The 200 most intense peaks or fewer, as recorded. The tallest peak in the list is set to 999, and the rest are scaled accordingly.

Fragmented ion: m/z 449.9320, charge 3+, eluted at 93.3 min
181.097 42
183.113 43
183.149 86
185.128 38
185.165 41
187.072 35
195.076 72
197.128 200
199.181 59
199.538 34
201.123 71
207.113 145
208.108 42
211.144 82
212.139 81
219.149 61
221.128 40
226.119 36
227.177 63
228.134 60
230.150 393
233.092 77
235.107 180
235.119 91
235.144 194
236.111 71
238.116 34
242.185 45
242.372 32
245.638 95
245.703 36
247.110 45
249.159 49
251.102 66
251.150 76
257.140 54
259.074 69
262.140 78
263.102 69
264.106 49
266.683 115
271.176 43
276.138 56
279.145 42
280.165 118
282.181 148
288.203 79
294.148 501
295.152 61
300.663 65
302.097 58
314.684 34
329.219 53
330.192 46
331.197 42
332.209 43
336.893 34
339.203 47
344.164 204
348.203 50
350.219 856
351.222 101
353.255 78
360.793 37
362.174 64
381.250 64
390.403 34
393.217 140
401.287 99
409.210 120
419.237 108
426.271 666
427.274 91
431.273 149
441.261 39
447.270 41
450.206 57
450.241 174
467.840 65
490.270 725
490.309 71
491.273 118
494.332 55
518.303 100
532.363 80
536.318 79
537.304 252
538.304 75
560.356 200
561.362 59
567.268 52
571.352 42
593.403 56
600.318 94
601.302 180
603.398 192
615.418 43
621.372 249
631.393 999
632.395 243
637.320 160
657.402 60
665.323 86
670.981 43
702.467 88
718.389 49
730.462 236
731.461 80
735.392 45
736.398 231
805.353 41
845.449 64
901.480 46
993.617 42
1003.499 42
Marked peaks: 294.148 (y2), 393.217 (y3), 490.270 (y4), 245.638 (y4(2+)), 350.219 (b3), 447.270 (b4), 560.356 (b5), 631.393 (b6), 730.462 (b7), 230.150 (y2-CH4SO), 276.138 (y2-H2O), 329.219 (y3-CH4SO), 426.271 (y4-CH4SO), 601.302 (y5-NH3), 332.209 (b3-H2O), 185.165 (a2), 532.363 (a5), 603.398 (a6), 702.467 (a7), 282.181 (PLA internal), 344.164 (PVM[Oxidation] internal), 348.203 (LHP internal), 381.250 (PLAV internal), 419.237 (HPLA internal), 295.152 (y2+i), 351.222 (b3+i), 427.274 (y4-CH4SO+i), 491.273 (y4+i), 561.362 (b5+i), 632.395 (b6+i), 731.461 (b7+i)
Proposed peptide: VLHPLAVQPVM[Oxidation]K, 99%
Mods: oxidation on M11 | Bond coverage: 8 of 11 | Species: Chlorobaculum tepidum | Measured neutral mass: 1346.774 Da

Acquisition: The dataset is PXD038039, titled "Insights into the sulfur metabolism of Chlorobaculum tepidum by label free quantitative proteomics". Species sampled: Chlorobaculum tepidum TLS. Recorded for this sample: material: whole cell lysate; time: 40 hours post incubation. Enzyme used for proteolysis: trypsin. Fragmentation was carried out by HCD.